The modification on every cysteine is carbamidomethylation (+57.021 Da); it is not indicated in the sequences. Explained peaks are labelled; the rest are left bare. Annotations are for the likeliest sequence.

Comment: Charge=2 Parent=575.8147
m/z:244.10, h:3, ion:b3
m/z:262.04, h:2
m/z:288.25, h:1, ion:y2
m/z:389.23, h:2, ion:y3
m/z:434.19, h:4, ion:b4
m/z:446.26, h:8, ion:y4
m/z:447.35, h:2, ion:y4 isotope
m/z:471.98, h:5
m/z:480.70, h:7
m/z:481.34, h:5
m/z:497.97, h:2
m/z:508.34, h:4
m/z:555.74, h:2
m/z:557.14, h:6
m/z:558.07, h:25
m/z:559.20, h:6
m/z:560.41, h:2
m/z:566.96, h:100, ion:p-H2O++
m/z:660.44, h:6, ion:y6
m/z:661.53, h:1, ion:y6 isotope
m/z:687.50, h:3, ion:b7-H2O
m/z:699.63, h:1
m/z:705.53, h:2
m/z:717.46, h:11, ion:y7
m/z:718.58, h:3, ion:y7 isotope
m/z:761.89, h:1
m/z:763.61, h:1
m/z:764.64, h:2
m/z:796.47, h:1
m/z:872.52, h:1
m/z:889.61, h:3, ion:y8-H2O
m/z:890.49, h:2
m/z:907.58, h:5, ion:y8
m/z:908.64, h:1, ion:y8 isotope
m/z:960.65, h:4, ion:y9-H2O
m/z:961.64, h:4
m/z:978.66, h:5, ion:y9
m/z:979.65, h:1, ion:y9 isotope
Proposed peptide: TAAW(+3.99)GTLGTLR (high, 90%)
Mods: oxidation to kynurenine on W4
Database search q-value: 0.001
Protein: Annexin A9 (ANXA9, O76027)
Location: 26-36
Taxon: Homo sapiens
Order not shown by the fragments: T1-A2, T6-L7, L10-R11

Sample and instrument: The analysed material came from Homo sapiens. Recorded for this sample: strain: MCF-7; material: cells; extract: immunoprecipitate, in-gel trypsin digest. The digest was prepared with trypsin. Fragments were measured at unit resolution, so match them within 0.5 m/z.